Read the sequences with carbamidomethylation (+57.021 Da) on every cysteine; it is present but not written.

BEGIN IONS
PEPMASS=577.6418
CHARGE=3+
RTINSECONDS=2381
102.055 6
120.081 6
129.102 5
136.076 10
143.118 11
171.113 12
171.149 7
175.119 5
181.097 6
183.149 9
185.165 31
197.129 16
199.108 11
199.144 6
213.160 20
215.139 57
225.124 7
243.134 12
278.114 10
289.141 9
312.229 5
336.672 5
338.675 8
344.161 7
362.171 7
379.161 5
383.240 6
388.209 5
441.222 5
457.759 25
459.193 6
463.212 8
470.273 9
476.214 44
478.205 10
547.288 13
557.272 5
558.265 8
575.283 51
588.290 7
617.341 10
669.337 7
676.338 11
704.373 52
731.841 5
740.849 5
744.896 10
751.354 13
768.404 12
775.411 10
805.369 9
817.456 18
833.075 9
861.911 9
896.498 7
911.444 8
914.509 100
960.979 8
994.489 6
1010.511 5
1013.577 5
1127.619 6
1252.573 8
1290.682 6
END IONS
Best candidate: ELPTYNVPLSFSHVK (prob. 0.99)
Theoretical neutral mass: 1729.9039 Da; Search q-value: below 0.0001; Observed mass: 1729.904 Da
Peak labels: 102.055: a1, 120.081: immonium F, 129.102: y1-H2O, 136.076: immonium Y, 171.113: internal-PT-CO, 181.097: internal-PT-H2O, 197.129: internal-VP, 199.108: internal-PT, 215.139: a2, 225.124: b2-H2O, 243.134: b2, 278.114: internal-YN, 344.161: internal-PTY-H2O, 362.171: internal-PTY, 379.161: internal-TYN, 383.240: y3, 457.759: y8 2+, 470.273: y4, 476.214: internal-PTYN, 575.283: internal-PTYNV, 617.341: y5, 669.337: internal-PLSFSH, 704.373: y6, 744.896: y13 2+, 817.456: y7, 896.498: y8-H2O, 914.509: y8, 1010.511: b9-NH3, 1013.577: y9, 1127.619: y10, 1290.682: y11
Probable co-eluting peptide: IVVAPADGHVVVIEEVEENKYFHER (5+), giving 175.119: y1, 213.160: b2, 312.229: b3, 441.222: y3, 588.290: y4, 751.354: y5

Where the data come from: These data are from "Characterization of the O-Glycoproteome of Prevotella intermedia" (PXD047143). Material from Prevotella intermedia ATCC 25611 = DSM 20706 was analysed. Conditions of this sample: strain: ATCC 25611. Digestion: trypsin. MS used: Orbitrap Fusion Lumos.